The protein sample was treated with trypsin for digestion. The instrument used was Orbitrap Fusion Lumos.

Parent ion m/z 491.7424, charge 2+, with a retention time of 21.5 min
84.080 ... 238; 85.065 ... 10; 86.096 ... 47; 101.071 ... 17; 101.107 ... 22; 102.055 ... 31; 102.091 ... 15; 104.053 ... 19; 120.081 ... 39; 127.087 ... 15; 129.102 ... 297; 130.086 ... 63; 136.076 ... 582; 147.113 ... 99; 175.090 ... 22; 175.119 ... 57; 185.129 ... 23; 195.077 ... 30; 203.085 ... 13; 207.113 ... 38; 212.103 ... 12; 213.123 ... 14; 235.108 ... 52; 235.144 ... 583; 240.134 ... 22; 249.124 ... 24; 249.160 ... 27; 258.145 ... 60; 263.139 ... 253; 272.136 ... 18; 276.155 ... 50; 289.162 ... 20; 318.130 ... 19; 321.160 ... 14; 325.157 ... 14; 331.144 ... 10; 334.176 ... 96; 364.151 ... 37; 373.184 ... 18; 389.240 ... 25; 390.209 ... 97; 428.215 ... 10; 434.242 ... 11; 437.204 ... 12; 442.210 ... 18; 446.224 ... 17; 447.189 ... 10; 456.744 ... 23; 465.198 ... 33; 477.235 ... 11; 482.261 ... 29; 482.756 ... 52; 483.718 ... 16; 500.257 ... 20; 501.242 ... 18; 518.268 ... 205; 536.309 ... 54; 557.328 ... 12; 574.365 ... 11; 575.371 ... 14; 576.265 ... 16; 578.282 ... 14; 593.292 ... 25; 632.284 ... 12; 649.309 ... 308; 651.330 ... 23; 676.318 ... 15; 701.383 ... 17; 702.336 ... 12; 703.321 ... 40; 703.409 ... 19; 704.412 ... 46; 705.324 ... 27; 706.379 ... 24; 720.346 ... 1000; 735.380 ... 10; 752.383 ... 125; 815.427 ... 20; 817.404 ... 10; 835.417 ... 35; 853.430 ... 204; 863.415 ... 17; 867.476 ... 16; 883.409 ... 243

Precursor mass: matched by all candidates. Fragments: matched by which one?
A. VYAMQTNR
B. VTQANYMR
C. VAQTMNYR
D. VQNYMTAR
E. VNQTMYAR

The answer is VYAMQTNR, option A. Looking at matched b and y ions, we get 11 for A, 3 for B, 3 for C, 4 for D and 4 for E.

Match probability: 99%
Identified fragments: 175.119 [y1], 289.162 [y2], 390.209 [y3], 518.268 [y4], 649.309 [y5], 325.157 [y5^2], 720.346 [y6], 883.409 [y7], 442.210 [y7^2], 263.139 [b2], 334.176 [b3], 272.136 [y2-NH3], 373.184 [y3-NH3], 500.257 [y4-H2O], 501.242 [y4-NH3], 632.284 [y5-NH3], 702.336 [y6-H2O], 703.321 [y6-NH3], 676.318 [b6-H2O], 235.144 [a2], 175.090 [int(AM-CO)], 203.085 [int(AM)], 207.113 [int(YA-CO)], 235.108 [int(YA)], 331.144 [int(AMQ)], 101.071 [immonium Q], 104.053 [immonium M], 136.076 [immonium Y]
Probable second peptide in the scan: KTTDFIEK [z=2] - 147.113 [y1], 276.155 [y2], 389.240 [y3], 446.224 [b4], 536.309 [y4], 593.292 [b5], 706.379 [b6], 752.383 [y6], 835.417 [b7], 853.430 [y7]